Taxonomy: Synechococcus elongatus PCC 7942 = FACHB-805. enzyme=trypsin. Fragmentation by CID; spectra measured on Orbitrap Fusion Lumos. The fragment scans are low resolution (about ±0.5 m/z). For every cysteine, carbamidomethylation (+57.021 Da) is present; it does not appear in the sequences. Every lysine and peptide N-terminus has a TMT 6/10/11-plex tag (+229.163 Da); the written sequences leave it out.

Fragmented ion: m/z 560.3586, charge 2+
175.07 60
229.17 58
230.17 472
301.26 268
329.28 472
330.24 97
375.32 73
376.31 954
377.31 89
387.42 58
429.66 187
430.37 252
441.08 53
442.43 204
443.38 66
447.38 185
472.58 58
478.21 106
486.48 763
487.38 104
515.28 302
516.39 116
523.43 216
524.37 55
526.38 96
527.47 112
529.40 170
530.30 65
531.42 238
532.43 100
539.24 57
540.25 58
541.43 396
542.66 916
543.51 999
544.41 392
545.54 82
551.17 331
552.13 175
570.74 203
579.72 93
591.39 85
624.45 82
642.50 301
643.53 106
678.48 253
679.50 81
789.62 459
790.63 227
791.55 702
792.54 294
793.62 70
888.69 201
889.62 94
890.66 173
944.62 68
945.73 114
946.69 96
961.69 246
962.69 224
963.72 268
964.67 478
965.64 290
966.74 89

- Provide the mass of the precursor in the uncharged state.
  1118.703 Da, which is the difference m/z − 1.00728 multiplied by 2.

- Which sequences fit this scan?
  #1 VLSIFVGR: 99%

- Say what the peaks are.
  y1 at 175.07, a1 at 301.26, b1 at 329.28, y7-H2O 2+ at 387.42, b2 at 442.43, b2 isotope at 443.38, y4 at 478.21, b3 at 529.40, b3 isotope at 530.30, parent-H2O 2+ at 551.17, y5 at 591.39, b4-H2O at 624.45, b4 at 642.50, b4 isotope at 643.53, y6 at 678.48, y6 isotope at 679.50, b5 at 789.62, b5 isotope at 790.63, y7 at 791.55, y7 isotope at 792.54, b6 at 888.69, b6 isotope at 889.62, b7 at 945.73

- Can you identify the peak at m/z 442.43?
  m/z 442.43 represents b2, namely the first 2 residues (VL), charge 1+.